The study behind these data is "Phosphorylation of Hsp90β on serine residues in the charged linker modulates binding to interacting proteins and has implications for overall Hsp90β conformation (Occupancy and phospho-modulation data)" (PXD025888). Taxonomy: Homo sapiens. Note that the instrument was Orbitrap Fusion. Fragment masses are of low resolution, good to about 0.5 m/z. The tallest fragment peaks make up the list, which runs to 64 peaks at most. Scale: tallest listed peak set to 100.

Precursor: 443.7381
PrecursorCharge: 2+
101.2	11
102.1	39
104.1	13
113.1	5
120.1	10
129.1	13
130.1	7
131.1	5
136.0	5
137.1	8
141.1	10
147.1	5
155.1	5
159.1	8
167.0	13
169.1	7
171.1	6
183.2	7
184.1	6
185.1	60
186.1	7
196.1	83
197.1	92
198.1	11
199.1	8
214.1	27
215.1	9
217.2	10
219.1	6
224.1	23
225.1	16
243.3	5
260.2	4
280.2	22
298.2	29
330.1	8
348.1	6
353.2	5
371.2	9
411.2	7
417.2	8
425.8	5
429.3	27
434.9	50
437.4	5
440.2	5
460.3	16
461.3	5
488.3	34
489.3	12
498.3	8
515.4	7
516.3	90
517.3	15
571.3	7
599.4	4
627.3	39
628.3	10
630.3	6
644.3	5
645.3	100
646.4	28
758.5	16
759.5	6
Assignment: AGLEMSLR(+10.01)
Certainty: high, 95%
Mods: a heavy SILAC label on R8
Share of listed intensity explained: 47%
Protein's organism: Homo sapiens
Neutral mass: 885.462 Da
Annotated peaks:
* 101.2 = a2
* 104.1 = immonium M
* 129.1 = b2
* 185.1 = y1
* 214.1 = a3
* 224.1 = b3-H2O
* 280.2 = y2-H2O
* 298.2 = y2
* 353.2 = b4-H2O
* 371.2 = b4
* 434.9 = p-H2O^2+
* 498.3 = y4-H2O
* 516.3 = y4
* 517.3 = y4 13C
* 571.3 = b6-H2O
* 645.3 = y5
* 646.4 = y5 13C
* 758.5 = y6
* 759.5 = y6 13C